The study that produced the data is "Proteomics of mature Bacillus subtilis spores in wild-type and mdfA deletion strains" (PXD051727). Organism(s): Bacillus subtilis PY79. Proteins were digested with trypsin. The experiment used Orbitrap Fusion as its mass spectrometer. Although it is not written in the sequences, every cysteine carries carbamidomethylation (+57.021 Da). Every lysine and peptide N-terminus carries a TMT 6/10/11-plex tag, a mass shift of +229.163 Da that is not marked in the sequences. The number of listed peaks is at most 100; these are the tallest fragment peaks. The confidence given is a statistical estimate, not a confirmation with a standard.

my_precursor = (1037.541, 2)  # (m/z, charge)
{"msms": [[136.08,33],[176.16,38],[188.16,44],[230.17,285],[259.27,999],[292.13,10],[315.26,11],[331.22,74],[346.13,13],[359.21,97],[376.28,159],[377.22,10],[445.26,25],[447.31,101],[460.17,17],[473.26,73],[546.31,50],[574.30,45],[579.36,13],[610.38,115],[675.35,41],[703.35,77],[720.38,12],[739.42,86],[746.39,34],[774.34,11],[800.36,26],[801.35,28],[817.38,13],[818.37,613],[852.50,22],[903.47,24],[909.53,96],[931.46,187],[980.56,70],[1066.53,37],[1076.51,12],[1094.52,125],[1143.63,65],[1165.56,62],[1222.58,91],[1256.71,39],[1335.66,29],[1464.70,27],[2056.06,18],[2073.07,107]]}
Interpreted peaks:
mz,ion
376.28,y1
447.31,y2
610.38,y3
739.42,y4
852.50,y5
909.53,y6
980.56,y7
1143.63,y8
1256.71,y9
359.21,b1
473.26,b2
574.30,b3
703.35,b4
818.37,b5
931.46,b6
1094.52,b7
1165.56,b8
1222.58,b9
1335.66,b10
1464.70,b11
800.36,b5-H2O
801.35,b5-NH3
1076.51,b7-H2O
331.22,a1
445.26,a2
546.31,a3
675.35,a4
903.47,a6
1066.53,a7
292.13,int(YAG)
346.13,int(TED)
460.17,int(NTED)
136.08,immonium Y
230.17,cleaved tag
Putative peptide: ENTEDIYAGIEYAK (prob. 99%)
Formula: C87[13C]8H146N18[15N]2O31 | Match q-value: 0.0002 | From protein: Isocitrate dehydrogenase [NADP] (icd, P39126) | Residues: 145-158 | Protein's organism: Bacillus subtilis | Measured neutral mass: 2073.067 Da